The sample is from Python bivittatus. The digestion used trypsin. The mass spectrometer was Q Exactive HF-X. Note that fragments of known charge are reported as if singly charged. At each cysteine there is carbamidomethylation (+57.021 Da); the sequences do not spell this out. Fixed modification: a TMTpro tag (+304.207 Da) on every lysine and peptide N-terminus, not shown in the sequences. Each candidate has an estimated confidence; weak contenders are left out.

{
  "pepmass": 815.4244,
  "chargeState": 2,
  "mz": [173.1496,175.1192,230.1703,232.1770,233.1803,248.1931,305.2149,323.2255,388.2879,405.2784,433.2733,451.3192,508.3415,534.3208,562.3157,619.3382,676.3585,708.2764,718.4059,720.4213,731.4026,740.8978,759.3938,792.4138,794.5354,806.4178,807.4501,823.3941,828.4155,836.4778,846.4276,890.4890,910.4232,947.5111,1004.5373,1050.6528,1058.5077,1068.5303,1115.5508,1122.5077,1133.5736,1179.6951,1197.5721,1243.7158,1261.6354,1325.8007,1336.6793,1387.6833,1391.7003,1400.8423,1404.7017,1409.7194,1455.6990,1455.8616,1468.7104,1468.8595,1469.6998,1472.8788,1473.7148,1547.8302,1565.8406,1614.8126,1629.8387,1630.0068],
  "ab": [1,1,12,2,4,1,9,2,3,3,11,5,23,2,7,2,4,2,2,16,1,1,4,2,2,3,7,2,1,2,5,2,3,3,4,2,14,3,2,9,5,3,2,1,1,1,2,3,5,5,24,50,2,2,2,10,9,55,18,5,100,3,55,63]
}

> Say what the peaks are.
305.2149 whole tag, 405.2784 a1, 433.2733 b1, 451.3192 y1, 508.3415 y2, 534.3208 a2, 562.3157 b2, 619.3382 b3, 676.3585 b4, 720.4213 y4, 759.3938 b5-CH4SO, 806.4178 precursor-H2O++, 807.4501 y5, 823.3941 b5, 846.4276 b6-CH4SO, 890.4890 y6-CH4SO, 910.4232 b6, 947.5111 y7-CH4SO, 1004.5373 y8-CH4SO, 1058.5077 b8-CH4SO, 1068.5303 y8, 1122.5077 b8, 1133.5736 y9-CH4SO, 1197.5721 y9, 1629.8387 precursor

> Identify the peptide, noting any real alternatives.
- QEGGM(ox)SPDGK [0.99]

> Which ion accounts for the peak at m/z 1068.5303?
mz=1068.5303; ion=y8; description=the last 8 residues (GGMSPDGK), charge 1+

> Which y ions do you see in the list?
y1, y2, y4, y5, y8 and y9.

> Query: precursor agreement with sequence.
Compared with the calculated m/z (815.4235), the error amounts to +1.1 ppm.

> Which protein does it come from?
MAP7 domain-containing protein 1 isoform X1 (MAP7D1, A0A9F2RCJ7), residues 678 to 687.